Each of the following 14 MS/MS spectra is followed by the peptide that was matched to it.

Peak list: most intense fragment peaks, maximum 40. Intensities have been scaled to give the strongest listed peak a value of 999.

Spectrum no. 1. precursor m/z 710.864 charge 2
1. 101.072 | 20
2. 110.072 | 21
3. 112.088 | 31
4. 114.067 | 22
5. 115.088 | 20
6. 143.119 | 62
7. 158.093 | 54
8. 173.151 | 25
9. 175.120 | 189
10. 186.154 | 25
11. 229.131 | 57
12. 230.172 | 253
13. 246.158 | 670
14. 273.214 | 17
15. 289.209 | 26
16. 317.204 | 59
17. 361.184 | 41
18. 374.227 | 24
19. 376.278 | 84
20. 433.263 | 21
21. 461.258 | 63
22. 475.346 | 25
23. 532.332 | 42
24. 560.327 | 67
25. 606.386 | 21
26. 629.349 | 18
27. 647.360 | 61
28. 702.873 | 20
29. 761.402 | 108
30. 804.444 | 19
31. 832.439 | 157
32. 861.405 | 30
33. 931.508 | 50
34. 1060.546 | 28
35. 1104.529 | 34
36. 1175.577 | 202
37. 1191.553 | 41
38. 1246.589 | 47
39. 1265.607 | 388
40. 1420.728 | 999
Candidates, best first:
1. [+229.1629]-SGSVSNAVEDAR	0.99
Modified residues: a TMT 6/10/11-plex tag on the N-terminus
Annotation:
mz,ion
112.088,imm R-NH3
158.093,y1-NH3
175.120,y1
229.131,y2-NH3
230.172,intact tag
246.158,y2
289.209,a1
317.204,b1
361.184,y3
374.227,b2
433.263,a3
461.258,b3
532.332,a4
560.327,b4
629.349,b5-H2O
647.360,b5
761.402,b6
804.444,a7
832.439,b7
861.405,y8
931.508,b8
1060.546,b9
1104.529,y11
1175.577,b10
1420.728,p

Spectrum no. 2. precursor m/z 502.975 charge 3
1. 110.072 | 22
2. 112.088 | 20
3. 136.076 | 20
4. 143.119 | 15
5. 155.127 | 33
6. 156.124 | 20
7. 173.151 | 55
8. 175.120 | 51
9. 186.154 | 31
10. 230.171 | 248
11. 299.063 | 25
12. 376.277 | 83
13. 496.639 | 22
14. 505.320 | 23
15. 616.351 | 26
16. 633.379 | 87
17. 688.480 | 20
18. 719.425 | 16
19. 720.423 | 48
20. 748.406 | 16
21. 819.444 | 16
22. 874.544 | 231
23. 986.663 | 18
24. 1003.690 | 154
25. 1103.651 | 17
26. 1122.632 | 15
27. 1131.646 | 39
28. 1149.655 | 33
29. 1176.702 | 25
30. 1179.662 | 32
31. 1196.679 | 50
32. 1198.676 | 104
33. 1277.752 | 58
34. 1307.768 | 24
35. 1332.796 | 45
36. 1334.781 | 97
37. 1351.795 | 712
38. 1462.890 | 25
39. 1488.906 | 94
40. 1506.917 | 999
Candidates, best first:
1. [+229.1629]-TK[+229.1629]ADQEK[+229.1629]	0.99
Modified residues: a TMT 6/10/11-plex tag on the N-terminus, a TMT 6/10/11-plex tag on K2 and a TMT 6/10/11-plex tag on K7 | From protein: Elongation factor G (fusA, Q0K611)
Annotation:
mz,ion
230.171,intact tag
376.277,y1
505.320,y2
616.351,y3-NH3
633.379,y3
688.480,b2
748.406,y4
819.444,y5
874.544,b4
1103.651,a6
1131.646,b6
1176.702,y6
1506.917,p

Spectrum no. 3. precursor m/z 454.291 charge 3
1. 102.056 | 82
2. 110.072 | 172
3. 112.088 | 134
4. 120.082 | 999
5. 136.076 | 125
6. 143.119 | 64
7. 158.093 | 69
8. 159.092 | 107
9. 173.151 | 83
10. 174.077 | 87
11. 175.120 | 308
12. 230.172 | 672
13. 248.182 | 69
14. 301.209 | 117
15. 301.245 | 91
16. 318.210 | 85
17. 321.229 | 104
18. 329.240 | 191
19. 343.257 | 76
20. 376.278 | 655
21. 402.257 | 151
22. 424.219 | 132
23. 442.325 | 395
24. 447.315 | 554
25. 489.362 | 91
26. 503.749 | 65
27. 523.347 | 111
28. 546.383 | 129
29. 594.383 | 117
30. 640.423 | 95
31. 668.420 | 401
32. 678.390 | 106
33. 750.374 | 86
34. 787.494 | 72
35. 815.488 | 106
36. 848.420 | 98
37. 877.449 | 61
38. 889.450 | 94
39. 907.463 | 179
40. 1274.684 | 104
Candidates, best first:
1. [+229.1629]-VLPEFVAK[+229.1629]	0.99
Modified residues: a TMT 6/10/11-plex tag on the N-terminus and a TMT 6/10/11-plex tag on K8 | From protein: Arginine/lysine/ornithine decarboxylase (ldcC, Q0K7L5)
Annotation:
mz,ion
102.056,imm E
120.082,imm F
230.172,intact tag
301.245,a1
329.240,b1
376.278,y1
442.325,b2
447.315,y2
546.383,y3
640.423,a4
668.420,b4
787.494,a5
815.488,b5

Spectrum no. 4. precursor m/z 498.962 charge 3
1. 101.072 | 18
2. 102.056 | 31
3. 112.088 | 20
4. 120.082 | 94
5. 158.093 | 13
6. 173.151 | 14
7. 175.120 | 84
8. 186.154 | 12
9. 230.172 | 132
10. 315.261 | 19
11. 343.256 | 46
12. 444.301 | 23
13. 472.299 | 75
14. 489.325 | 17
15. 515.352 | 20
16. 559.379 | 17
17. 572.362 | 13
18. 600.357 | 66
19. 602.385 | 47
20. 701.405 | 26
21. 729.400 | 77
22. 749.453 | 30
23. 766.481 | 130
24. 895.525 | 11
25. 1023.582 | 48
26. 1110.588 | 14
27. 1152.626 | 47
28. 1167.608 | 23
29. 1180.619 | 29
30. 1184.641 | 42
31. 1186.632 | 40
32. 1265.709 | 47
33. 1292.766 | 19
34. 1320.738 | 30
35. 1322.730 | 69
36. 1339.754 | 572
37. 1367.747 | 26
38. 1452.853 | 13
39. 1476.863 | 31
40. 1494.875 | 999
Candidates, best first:
1. [+229.1629]-LEQEFSK[+229.1629]R	0.99
Modified residues: a TMT 6/10/11-plex tag on the N-terminus and a TMT 6/10/11-plex tag on K7 | From protein: Hypothetical outer membrane protein (H16_A2046, Q0KA25)
Annotation:
mz,ion
101.072,imm Q
102.056,imm E
112.088,imm R-NH3
120.082,imm F
158.093,y1-NH3
175.120,y1
230.172,intact tag
315.261,a1
343.256,b1
444.301,a2
472.299,b2
515.352,y2-NH3
572.362,a3
600.357,b3
602.385,y3-NH3
701.405,a4
729.400,b4
749.453,y4-NH3
766.481,y4
895.525,y5
1023.582,y6
1152.626,y7
1494.875,p

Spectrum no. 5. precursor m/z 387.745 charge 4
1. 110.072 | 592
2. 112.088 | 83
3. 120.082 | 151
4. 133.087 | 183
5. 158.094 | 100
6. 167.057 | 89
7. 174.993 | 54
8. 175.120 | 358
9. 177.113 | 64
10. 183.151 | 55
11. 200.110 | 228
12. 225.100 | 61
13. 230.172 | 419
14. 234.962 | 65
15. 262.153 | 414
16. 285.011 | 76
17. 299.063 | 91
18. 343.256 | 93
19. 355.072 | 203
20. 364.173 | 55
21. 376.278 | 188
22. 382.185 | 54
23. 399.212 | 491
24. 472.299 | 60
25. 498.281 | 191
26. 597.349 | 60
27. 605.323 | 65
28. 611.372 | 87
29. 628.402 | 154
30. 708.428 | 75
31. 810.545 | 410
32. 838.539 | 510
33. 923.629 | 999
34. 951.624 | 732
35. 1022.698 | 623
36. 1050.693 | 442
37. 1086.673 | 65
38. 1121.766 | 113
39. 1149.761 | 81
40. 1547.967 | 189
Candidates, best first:
1. [+229.1629]-LERPLLVVHSR	0.99
Modified residues: a TMT 6/10/11-plex tag on the N-terminus | From protein: Alpha/beta fold hydrolase (H16_B1157, Q0K226)
Annotation:
mz,ion
110.072,imm H
112.088,imm R-NH3
158.094,y1-NH3
175.120,y1
200.110,y3 2+
225.100,internal HS
230.172,intact tag
262.153,y2
343.256,b1
382.185,y3-NH3
399.212,y3
472.299,b2
498.281,y4
597.349,y5
611.372,b3-NH3
628.402,b3
708.428,b4-NH3
810.545,a5
838.539,b5
923.629,a6
951.624,b6
1022.698,a7
1050.693,b7
1121.766,a8
1149.761,b8
1547.967,p

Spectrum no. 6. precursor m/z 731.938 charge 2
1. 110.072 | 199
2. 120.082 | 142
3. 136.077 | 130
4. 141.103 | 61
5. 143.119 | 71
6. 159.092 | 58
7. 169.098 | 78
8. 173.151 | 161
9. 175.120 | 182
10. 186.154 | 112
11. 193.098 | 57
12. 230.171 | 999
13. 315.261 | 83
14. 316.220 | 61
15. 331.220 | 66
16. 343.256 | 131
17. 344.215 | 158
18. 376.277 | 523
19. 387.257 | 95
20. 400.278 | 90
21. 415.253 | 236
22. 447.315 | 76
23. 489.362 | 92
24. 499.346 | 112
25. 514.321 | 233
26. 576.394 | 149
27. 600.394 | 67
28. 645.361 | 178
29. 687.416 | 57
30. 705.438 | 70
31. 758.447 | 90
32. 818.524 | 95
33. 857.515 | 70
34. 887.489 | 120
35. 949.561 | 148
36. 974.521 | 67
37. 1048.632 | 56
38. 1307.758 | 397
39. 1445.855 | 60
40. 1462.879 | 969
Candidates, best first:
1. [+229.1629]-NAVMLESLK[+229.1629]	0.99
Modified residues: a TMT 6/10/11-plex tag on the N-terminus and a TMT 6/10/11-plex tag on K9 | From protein: Penicillin G acylase (H16_B2499, Q0JY93)
Annotation:
mz,ion
230.171,intact tag
316.220,a1
344.215,b1
376.277,y1
387.257,a2
415.253,b2
489.362,y2
514.321,b3
576.394,y3
645.361,b4
705.438,y4
758.447,b5
818.524,y5
887.489,b6
949.561,y6
974.521,b7
1048.632,y7
1462.879,p

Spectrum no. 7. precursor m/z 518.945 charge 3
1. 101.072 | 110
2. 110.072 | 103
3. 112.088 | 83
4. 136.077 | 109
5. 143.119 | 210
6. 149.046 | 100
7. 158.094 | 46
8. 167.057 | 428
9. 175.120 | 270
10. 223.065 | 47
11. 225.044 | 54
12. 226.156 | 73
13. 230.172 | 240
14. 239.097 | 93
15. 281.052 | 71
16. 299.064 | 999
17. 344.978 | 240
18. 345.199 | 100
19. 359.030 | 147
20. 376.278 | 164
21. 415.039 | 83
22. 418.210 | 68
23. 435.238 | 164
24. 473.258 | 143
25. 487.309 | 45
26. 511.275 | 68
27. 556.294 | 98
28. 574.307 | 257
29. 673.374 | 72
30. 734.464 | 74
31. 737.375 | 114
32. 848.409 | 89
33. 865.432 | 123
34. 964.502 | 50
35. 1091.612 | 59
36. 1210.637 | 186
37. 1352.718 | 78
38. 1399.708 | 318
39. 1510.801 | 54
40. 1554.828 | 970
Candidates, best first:
1. [+229.1629]-DQTVQYRPYR	0.99
Modified residues: a TMT 6/10/11-plex tag on the N-terminus | From protein: ABC transporter substrate-binding protein (ttg2D, Q0K680)
Annotation:
mz,ion
101.072,imm Q
112.088,imm R-NH3
136.077,imm Y
158.094,y1-NH3
175.120,y1
230.172,intact tag
345.199,b1
418.210,y3-NH3
435.238,y3
473.258,b2
556.294,b3-H2O
574.307,b3
673.374,b4
737.375,y5-NH3
865.432,y6-NH3
964.502,b6
1210.637,y9
1554.828,p

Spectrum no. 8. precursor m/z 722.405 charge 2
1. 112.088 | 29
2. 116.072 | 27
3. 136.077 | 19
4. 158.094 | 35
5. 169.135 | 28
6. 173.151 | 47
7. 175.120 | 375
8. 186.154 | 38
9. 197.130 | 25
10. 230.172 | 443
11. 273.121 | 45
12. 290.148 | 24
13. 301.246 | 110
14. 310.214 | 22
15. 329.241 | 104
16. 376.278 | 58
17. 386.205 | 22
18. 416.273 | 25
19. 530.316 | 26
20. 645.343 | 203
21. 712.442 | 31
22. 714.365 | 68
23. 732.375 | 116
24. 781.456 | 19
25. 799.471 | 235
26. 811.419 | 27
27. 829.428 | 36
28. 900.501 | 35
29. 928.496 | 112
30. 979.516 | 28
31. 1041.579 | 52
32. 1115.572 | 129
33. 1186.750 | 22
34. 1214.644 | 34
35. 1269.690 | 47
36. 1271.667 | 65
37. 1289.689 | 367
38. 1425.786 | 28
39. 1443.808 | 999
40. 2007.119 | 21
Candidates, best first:
1. [+229.1629]-VSNDSPVLLDR	0.99
Modified residues: a TMT 6/10/11-plex tag on the N-terminus | From protein: Carbamoyl phosphate synthase large chain (carB2, Q0K8Y0)
Annotation:
mz,ion
112.088,imm R-NH3
158.094,y1-NH3
169.135,internal PV-CO
175.120,y1
197.130,internal PV
230.172,intact tag
273.121,y2-NH3
290.148,y2
301.246,a1
310.214,internal PVL
329.241,b1
386.205,y3-NH3
416.273,b2
530.316,b3
645.343,b4
712.442,y6
714.365,b5-H2O
732.375,b5
781.456,y7-H2O
799.471,y7
811.419,b6-H2O
829.428,b6
900.501,a7
928.496,b7
1041.579,b8
1115.572,y10
1269.690,b10
1443.808,p

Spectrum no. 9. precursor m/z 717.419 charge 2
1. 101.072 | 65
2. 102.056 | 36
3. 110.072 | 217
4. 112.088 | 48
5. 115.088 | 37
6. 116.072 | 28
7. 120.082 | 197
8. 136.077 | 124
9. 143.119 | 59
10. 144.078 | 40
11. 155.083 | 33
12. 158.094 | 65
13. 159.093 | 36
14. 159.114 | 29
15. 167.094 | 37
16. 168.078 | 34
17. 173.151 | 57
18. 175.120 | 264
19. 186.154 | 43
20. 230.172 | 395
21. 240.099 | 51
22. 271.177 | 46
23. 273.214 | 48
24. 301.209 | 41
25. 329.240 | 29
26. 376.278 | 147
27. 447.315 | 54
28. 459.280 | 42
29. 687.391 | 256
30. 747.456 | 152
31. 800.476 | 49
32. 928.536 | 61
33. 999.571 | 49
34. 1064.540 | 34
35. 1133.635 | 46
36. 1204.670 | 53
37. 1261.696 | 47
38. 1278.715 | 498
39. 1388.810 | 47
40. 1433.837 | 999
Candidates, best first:
1. [+229.1629]-AGTLDIQAFLR	0.99
Modified residues: a TMT 6/10/11-plex tag on the N-terminus
Annotation:
mz,ion
101.072,imm Q
112.088,imm R-NH3
120.082,imm F
158.094,y1-NH3
175.120,y1
230.172,intact tag
271.177,y2-NH3
273.214,a1
301.209,b1
459.280,b3
687.391,b5
747.456,y6
800.476,b6
928.536,b7
999.571,b8
1133.635,y10
1433.837,p

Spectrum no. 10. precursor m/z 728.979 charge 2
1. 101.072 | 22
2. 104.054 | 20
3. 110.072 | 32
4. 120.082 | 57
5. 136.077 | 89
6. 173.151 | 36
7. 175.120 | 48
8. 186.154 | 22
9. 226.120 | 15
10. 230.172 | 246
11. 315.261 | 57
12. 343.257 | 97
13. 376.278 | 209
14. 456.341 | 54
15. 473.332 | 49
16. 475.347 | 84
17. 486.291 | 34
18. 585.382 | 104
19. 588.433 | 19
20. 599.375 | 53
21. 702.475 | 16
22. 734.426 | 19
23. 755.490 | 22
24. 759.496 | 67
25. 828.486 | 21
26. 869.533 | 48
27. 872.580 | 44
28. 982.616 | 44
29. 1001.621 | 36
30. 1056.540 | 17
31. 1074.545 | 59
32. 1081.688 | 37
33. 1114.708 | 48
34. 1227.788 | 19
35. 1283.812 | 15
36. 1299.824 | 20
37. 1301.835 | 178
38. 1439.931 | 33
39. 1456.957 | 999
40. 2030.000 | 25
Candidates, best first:
1. [+229.1629]-LLELGNLVK[+229.1629]	0.99
Modified residues: a TMT 6/10/11-plex tag on the N-terminus and a TMT 6/10/11-plex tag on K9
Annotation:
mz,ion
230.172,intact tag
315.261,a1
343.257,b1
376.278,y1
456.341,b2
475.347,y2
585.382,b3
588.433,y3
702.475,y4
755.490,b5
759.496,y5
869.533,b6
872.580,y6
982.616,b7
1001.621,y7
1081.688,b8
1114.708,y8
1456.957,p

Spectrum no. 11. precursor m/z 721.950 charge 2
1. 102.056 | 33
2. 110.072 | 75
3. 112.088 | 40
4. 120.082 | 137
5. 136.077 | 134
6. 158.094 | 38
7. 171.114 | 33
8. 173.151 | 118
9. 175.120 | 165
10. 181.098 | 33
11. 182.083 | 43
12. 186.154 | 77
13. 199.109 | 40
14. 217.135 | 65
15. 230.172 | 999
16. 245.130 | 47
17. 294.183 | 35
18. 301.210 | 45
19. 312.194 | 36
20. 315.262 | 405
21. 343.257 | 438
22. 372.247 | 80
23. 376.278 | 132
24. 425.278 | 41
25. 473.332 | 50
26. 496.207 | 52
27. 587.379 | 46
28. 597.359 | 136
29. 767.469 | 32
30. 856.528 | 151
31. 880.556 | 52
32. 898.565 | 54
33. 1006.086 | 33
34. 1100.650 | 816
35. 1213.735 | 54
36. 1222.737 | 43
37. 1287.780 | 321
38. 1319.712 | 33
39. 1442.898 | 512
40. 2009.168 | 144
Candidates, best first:
1. [+229.1629]-LPFPTILVASR	0.90
Modified residues: a TMT 6/10/11-plex tag on the N-terminus | From protein: Predicted esterase of the alpha/beta hydrolase fold (H16_A2240, Q0K9I4)
Annotation:
mz,ion
112.088,imm R-NH3
120.082,imm F
158.094,y1-NH3
171.114,internal VA
175.120,y1
181.098,internal PT-H2O
199.109,internal PT
217.135,internal PF-CO
230.172,intact tag
245.130,internal PF
294.183,internal PTI-H2O
312.194,internal PTI
315.262,a1
343.257,b1
425.278,internal PTIL
587.379,b3
767.469,b5-H2O
856.528,y8
880.556,b6-H2O
898.565,b6
1100.650,y10
1442.898,p

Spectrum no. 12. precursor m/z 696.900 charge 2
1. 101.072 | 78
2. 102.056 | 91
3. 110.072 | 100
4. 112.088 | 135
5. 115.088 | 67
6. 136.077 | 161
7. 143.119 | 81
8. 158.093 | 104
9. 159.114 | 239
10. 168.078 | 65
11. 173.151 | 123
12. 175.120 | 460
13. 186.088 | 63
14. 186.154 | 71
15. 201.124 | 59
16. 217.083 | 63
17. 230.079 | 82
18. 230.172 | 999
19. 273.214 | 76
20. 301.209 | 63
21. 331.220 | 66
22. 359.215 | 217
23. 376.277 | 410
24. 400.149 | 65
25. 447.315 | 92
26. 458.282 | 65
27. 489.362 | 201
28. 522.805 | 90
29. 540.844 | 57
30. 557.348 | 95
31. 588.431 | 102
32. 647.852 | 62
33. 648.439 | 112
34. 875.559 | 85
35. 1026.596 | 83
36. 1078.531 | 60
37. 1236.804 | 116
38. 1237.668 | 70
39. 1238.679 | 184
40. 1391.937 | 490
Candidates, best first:
1. [+229.1629]-EIMQQTGK[+229.1629]	0.90
Modified residues: a TMT 6/10/11-plex tag on the N-terminus and a TMT 6/10/11-plex tag on K8 | From protein: RNA polymerase sigma factor RpoD (rpoD1, Q0KB63)
Annotation:
mz,ion
101.072,imm Q
102.056,imm E
230.172,intact tag
331.220,a1
359.215,b1
376.277,y1

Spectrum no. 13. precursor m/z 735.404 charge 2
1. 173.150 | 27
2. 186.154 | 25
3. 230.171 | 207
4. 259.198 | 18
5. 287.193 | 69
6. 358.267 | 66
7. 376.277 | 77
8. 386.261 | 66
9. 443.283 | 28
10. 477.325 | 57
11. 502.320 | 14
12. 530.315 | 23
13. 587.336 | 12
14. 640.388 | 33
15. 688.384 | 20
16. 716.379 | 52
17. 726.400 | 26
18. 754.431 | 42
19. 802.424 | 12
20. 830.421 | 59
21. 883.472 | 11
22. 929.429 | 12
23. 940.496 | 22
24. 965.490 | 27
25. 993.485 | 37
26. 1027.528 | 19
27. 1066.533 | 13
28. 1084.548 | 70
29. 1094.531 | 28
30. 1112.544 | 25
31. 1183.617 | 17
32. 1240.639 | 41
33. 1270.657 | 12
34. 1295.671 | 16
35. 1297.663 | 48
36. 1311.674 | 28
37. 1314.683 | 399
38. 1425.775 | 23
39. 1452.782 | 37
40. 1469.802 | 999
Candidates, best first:
1. [+229.1629]-GVGSGENYTK[+229.1629]	0.99
Modified residues: a TMT 6/10/11-plex tag on the N-terminus and a TMT 6/10/11-plex tag on K10 | From protein: Electron transfer flavoprotein subunit alpha (fixB, Q0KDF9)
Annotation:
mz,ion
230.171,intact tag
259.198,a1
287.193,b1
358.267,a2
376.277,y1
386.261,b2
443.283,b3
477.325,y2
502.320,a4
530.315,b4
587.336,b5
640.388,y3
688.384,a6
716.379,b6
726.400,p-H2O 2+
754.431,y4
802.424,a7
830.421,b7
883.472,y5
940.496,y6
965.490,a8
993.485,b8
1027.528,y7
1066.533,y8-H2O
1084.548,y8
1094.531,b9
1183.617,y9
1469.802,p

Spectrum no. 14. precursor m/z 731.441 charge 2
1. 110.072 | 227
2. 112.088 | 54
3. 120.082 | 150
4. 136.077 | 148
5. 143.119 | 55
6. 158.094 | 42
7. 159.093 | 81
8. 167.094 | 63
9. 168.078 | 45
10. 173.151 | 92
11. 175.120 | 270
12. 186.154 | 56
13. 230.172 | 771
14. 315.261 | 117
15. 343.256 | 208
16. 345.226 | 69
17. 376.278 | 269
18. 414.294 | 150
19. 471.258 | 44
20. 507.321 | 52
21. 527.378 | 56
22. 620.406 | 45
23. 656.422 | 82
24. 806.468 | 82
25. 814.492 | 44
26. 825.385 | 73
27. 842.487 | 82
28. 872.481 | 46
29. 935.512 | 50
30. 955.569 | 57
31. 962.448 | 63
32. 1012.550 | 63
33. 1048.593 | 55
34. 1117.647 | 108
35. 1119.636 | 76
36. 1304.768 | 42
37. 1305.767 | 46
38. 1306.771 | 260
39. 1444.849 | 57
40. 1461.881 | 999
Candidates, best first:
1. [+229.1629]-LALEGELMK[+229.1629]	0.99
Modified residues: a TMT 6/10/11-plex tag on the N-terminus and a TMT 6/10/11-plex tag on K9
Annotation:
mz,ion
230.172,intact tag
315.261,a1
343.256,b1
376.278,y1
414.294,b2
507.321,y2
527.378,b3
620.406,y3
656.422,b4
806.468,y5
814.492,a6
842.487,b6
935.512,y6
955.569,b7
1048.593,y7
1119.636,y8
1461.881,p

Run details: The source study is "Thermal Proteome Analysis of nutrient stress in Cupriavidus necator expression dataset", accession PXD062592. The sample was obtained from Cupriavidus necator H16. Digested with trypsin. These spectra were measured on Q Exactive. Note that fragments of known charge are reported as if singly charged.